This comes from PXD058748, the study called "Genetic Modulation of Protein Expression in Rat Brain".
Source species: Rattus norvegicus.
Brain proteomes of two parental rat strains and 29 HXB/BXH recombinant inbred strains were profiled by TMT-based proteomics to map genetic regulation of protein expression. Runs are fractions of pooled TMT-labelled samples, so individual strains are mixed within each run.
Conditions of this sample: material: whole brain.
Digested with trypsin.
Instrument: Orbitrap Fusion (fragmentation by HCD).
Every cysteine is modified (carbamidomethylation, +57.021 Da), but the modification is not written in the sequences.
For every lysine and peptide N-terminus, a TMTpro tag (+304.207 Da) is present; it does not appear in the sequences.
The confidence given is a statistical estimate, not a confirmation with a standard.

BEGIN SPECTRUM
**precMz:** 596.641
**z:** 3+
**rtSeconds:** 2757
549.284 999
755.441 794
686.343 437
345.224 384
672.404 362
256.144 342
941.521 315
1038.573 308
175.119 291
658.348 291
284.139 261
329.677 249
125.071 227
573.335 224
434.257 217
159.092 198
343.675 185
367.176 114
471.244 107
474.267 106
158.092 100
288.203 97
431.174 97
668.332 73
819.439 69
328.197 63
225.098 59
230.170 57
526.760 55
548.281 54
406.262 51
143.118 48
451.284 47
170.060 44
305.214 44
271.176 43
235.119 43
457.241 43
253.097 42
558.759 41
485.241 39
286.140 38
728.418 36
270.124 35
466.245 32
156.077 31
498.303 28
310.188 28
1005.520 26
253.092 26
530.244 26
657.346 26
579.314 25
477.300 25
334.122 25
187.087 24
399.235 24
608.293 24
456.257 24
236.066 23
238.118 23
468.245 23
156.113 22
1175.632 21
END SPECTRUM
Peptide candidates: {"EDHPWM[+15.9949]VVEGIR": "99%"}
Molecular formula: C73[13C]7H123N19[15N]2O23S | Cleavages seen: 11 of 11 | From protein: Fibronectin type III and SPRY domain-containing protein 1 (Fsd1, A0A9K3Y875) | Protein positions: 215-226 | Order not shown by the fragments: none
Matched peaks:
158.092 y1-NH3
159.092 immonium W
175.119 y1
225.098 int(DH-CO)
235.119 int(HP)
253.092 int(DH)
256.144 int(PW-CO)
271.176 y2-NH3
284.139 int(PW)
286.140 int(VEG)
288.203 y2
305.214 intact tag
328.197 y3-NH3
334.122 int(WM[+15.9949])
343.675 b3²⁺
345.224 y3
406.262 a1
431.174 int(PWM[+15.9949])
434.257 b1
456.257 y4-H2O
457.241 y4-NH3
474.267 y4
485.241 b5²⁺
530.244 int(PWM[+15.9949]V)
549.284 b2
558.759 b6²⁺
573.335 y5
608.293 b7²⁺
658.348 a3
668.332 b3-H2O
672.404 y6
686.343 b3
755.441 y7-CH4SO
819.439 y7
941.521 y8-CH4SO
1005.520 y8
1038.573 y9-CH4SO
1175.632 y10-CH4SO